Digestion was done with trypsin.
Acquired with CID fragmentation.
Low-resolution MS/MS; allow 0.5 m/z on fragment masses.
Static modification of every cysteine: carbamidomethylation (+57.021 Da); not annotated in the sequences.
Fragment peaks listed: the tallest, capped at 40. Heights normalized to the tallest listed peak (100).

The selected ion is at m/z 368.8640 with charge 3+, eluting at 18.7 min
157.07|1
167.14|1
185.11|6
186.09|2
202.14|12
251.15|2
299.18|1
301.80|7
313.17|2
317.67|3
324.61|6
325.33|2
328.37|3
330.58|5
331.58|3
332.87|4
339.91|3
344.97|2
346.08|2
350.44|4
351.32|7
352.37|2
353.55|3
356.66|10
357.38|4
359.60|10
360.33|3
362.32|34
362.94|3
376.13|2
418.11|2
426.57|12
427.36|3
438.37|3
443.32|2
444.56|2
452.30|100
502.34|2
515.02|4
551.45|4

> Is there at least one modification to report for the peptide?
Yes, report a heavy SILAC label on R10.

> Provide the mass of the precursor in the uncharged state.
(m/z − 1.00728) × 3 = 1103.570 Da.

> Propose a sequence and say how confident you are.
SNPSHGVIQR(+10), confident, 98%

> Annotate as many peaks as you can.
b2 = 202.14, y6++ = 360.33, y3 = 426.57, y8++ = 452.30

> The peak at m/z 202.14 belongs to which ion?
What appears at m/z 202.14 is b2, namely the first 2 residues (SN), charge 1+.

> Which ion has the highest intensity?
m/z 452.30: y8++, the last 8 residues (PSHGVIQR), charge 2+.

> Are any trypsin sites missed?
No missed sites.

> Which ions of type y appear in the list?
y3, y6 and y8.